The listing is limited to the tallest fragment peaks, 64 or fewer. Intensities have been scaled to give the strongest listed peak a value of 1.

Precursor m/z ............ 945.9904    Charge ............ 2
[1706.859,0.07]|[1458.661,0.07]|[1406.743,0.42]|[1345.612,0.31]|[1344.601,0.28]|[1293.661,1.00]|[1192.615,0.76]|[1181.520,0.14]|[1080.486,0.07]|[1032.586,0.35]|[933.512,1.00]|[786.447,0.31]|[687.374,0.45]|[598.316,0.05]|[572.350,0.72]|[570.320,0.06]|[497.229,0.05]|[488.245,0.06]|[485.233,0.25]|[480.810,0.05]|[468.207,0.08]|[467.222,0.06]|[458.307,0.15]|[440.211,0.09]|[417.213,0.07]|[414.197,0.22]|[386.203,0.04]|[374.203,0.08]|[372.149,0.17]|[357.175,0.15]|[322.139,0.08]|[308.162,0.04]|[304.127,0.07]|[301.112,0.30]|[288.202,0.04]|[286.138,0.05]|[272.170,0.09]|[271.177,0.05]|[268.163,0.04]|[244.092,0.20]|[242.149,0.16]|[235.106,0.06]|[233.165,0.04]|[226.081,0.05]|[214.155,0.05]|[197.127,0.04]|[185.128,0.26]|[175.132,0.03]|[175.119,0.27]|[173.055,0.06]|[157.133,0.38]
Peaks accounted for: 175.119 -> y1 +R; 288.202 -> y2 +L; 458.307 -> y4 +GL; 572.350 -> y5 +N; 687.374 -> y6 +D; 786.447 -> y7 +V; 933.512 -> y8 +F; 1032.586 -> y9 +V; 1192.615 -> y10 +C[Carbamidomethyl]; 1293.661 -> y11 +T; 1406.743 -> y12 +L; 1706.859 -> y15 +GDQ; 185.128 -> b2 +AI; 242.149 -> b3 +G; 357.175 -> b4 +D; 485.233 -> b5 +Q; 598.316 -> b6 +L; 271.177 -> y2-NH3; 467.222 -> b5-H2O; 468.207 -> b5-NH3; 157.133 -> a2; 214.155 -> a3; 570.320 -> a6; 173.055 -> int GD; 244.092 -> int DQ; 286.138 -> int IGD; 301.112 -> int GDQ; 414.197 -> int IGDQ
Candidate: AIGDQLTC[Carbamidomethyl]VFVDNGLLR (0.99)
Formula: C82H135N23O26S | Precursor error: -0.4 ppm | Share of listed intensity explained: 79% | Protein match: GMP synthase [glutamine-hydrolyzing] (guaA, Q9HXM6) | Species: Pseudomonas aeruginosa | Precursor neutral mass: 1889.966 Da | Order not fixed by the main ion series: A1-I2, G14-L15
Probably co-isolated: YASLIYTGYWWSPER (2+, m/z 946.45): 235.106 -> b2; 322.139 -> b3; 488.245 -> y4; 1080.486 -> y8; 1344.601 -> y10

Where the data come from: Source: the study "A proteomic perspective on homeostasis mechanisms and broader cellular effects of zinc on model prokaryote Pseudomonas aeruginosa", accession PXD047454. This sample is of Pseudomonas aeruginosa PAO1 origin. The sample: material: cells; medium: M9 minimal medium; time: 16 h (mid-log phase). Digestion protease: trypsin. Acquired on Q Exactive.